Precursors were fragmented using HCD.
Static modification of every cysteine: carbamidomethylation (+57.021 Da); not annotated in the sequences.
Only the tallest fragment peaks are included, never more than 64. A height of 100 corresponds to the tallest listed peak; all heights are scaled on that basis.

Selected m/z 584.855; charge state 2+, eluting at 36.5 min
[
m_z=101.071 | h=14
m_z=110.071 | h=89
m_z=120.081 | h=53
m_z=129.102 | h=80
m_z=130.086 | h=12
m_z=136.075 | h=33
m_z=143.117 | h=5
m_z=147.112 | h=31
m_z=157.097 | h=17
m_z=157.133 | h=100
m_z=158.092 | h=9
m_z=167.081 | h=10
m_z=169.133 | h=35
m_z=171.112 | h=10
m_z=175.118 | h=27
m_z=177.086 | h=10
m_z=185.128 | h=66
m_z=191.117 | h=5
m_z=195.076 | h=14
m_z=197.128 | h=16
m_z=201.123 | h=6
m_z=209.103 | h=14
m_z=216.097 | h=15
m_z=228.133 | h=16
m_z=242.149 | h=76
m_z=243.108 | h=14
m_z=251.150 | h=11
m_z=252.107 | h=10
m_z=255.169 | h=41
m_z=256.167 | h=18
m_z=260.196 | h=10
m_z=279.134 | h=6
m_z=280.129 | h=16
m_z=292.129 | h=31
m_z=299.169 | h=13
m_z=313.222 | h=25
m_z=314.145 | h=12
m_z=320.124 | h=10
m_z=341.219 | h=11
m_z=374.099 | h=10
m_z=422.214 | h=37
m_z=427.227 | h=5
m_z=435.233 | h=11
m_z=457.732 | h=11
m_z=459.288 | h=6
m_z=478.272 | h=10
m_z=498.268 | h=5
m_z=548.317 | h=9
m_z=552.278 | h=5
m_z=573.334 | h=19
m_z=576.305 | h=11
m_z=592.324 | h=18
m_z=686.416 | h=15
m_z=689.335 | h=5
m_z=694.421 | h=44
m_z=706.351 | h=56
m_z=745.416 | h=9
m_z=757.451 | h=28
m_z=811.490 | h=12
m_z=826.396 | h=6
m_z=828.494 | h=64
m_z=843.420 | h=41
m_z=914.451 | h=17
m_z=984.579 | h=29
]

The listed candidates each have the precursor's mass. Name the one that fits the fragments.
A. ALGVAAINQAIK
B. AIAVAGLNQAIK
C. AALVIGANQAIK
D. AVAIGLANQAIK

A, sequence ALGVAAINQAIK.

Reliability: secure, 99%
Peak annotations: 101.07: Imm-Q; 129.10: y1-H2O; 130.09: y1-NH3; 147.11: y1; 157.13: a2; 185.13: b2; 228.13: internal GVA; 242.15: b3; 256.17: internal AAI; 260.20: y2; 299.17: internal AIN; 313.22: y3-H2O; 314.15: internal NQA; 341.22: b4; 427.23: internal AINQ; 459.29: y4; 573.33: y5; 686.42: y6; 757.45: y7; 828.49: y8; 984.58: y10